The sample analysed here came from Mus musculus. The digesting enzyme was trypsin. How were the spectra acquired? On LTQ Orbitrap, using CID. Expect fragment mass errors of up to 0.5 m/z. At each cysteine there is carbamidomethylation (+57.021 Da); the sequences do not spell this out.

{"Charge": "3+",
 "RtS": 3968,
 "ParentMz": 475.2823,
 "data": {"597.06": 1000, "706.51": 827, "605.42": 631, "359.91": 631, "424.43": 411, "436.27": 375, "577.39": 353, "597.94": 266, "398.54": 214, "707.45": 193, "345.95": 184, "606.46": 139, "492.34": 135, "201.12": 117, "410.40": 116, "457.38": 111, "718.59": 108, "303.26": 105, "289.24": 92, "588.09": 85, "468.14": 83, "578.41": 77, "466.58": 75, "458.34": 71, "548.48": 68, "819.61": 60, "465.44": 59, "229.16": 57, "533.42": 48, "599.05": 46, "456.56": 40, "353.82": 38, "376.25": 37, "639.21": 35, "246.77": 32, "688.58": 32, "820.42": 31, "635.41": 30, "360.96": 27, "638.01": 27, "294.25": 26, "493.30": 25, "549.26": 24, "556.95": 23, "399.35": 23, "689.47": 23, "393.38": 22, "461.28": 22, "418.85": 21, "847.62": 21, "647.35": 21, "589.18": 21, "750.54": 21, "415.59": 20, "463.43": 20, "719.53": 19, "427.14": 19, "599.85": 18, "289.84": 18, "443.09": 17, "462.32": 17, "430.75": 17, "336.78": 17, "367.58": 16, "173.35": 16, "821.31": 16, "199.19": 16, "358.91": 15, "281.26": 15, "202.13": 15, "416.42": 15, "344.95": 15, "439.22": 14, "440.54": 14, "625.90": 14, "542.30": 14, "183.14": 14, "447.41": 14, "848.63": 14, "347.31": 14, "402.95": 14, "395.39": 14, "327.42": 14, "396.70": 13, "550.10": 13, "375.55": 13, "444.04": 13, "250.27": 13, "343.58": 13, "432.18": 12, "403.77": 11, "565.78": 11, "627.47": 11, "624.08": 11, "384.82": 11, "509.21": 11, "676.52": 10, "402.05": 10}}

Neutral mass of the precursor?
Computed: 1422.825 Da. Method: (m/z − 1.00728) × 3.

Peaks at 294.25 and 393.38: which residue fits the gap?
Taking the difference yields 99.13, in agreement with valine (V), residue mass 99.07.

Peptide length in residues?
The peptide is 12 residues long.

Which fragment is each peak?
294.25 y2
393.38 y3
577.39 y5
289.24 y5++
706.51 y6
353.82 y6++
410.40 y7++
492.34 b4
246.77 b4++
605.42 b5
303.26 b5++
718.59 b6
359.91 b6++
847.62 b7
424.43 b7++
376.25 y3-NH3
493.30 b4 M+1
606.46 b5 M+1
707.45 y6 M+1
719.53 b6 M+1
848.63 b7 M+1

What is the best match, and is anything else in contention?
  HILQLIEPSVFK - high, 99%

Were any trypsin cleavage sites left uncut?
There are none.

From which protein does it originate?
Ryanodine receptor 2 (Ryr2, E9Q401), residues 1842 to 1853.

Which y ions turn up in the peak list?
y2, y3, y5, y6 and y7.